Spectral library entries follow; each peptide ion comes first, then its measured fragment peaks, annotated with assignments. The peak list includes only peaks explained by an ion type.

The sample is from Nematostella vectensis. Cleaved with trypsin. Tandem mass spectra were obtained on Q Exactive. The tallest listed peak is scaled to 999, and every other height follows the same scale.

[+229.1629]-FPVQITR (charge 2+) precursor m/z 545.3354
[
814.497 87 <b_5>
786.503 32 <a_5>
713.426 474 <y_6>
701.415 331 <b_4>
696.400 47 <y_6-NH3>
673.421 31 <a_4>
616.375 31 <y_5>
573.358 212 <b_3>
517.308 32 <y_4>
474.291 23 <b_2>
438.269 56 <int PVQI>
377.237 322 <b_1>
349.242 235 <a_1>
325.185 194 <int PVQ>
276.165 32 <y_2>
259.139 114 <y_2-NH3>
230.169 999 <cleaved tag>
158.092 88 <y_1-NH3>
157.108 28 <y_1-H2O>
120.080 131 <imm F>
112.087 93 <imm R-NH3>
101.071 100 <imm Q>
]
ID confidence: 99%

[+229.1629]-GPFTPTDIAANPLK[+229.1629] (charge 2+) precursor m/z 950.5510
[
1613.912 42 <y_13>
1524.818 63 <b_13>
1369.788 52 <y_11>
1314.684 367 <b_11>
1286.694 35 <a_11>
1268.737 373 <y_10>
1200.640 152 <b_10>
1129.605 184 <b_9>
1070.637 58 <y_8>
1058.567 208 <b_8>
955.609 215 <y_7>
945.484 547 <b_7>
842.525 155 <y_6>
830.458 51 <b_6>
771.489 156 <y_5>
700.453 254 <y_4>
683.425 42 <y_4-NH3>
632.358 600 <b_4>
614.346 67 <b_4-H2O>
604.363 233 <a_4>
586.410 848 <y_3>
568.401 37 <y_3-H2O>
531.310 267 <b_3>
503.316 124 <a_3>
498.252 34 <int PTDIA>
489.357 38 <y_2>
376.274 609 <y_1>
314.133 59 <int PTD>
287.190 242 <b_1>
259.195 66 <a_1>
245.128 43 <int PF>
230.169 999 <cleaved tag>
120.081 41 <imm F>
]
ID confidence: 99%